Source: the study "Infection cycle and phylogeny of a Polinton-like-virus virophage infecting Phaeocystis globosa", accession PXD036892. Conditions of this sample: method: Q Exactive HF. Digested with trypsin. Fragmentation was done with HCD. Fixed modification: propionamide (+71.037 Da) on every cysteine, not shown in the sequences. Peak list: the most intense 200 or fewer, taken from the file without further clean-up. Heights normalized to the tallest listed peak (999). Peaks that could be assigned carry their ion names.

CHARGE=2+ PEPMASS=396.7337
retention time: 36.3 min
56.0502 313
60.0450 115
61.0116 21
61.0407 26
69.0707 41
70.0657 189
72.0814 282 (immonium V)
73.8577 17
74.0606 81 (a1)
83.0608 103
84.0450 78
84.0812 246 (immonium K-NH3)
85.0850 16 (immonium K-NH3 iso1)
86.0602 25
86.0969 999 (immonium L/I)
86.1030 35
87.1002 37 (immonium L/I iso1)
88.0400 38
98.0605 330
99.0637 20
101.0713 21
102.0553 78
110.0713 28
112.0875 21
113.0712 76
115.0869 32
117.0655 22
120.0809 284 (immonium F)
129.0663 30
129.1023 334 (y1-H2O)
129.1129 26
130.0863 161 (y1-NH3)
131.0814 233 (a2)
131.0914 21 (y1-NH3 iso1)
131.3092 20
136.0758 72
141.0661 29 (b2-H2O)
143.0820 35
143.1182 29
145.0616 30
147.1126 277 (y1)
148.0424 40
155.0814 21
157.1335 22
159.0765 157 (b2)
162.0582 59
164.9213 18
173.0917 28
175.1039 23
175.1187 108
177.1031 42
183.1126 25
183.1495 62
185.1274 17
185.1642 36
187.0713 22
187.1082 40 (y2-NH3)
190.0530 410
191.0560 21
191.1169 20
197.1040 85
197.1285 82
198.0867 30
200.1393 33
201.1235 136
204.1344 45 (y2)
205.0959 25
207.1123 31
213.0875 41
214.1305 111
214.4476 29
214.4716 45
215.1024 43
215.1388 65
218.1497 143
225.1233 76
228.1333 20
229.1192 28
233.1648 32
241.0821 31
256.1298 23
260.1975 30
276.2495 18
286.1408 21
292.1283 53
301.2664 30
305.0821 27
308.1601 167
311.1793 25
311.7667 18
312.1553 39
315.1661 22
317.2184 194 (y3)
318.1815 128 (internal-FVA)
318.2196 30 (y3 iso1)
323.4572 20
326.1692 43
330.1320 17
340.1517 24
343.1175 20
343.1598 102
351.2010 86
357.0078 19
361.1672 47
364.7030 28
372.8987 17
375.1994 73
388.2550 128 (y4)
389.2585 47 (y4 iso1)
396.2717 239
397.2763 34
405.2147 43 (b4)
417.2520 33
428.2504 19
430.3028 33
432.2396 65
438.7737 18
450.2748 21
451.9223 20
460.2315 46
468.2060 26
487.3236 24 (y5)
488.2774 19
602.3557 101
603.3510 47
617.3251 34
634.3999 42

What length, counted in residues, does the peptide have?
It contains 8 residues.

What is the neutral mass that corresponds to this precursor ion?
The calculation (m/z − 1.00728) × 2 returns 791.453 Da.

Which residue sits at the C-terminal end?
Lysine (K).

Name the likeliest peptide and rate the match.
TGFVAIGK
Certainty: 99%

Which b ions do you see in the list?
b2 and b4.

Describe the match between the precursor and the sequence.
-1.6 ppm, based on a calculated m/z of 396.7343.

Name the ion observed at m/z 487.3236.
m/z 487.3236, ion y5, the last 5 residues (VAIGK), charge 1+.

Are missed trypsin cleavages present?
No, none.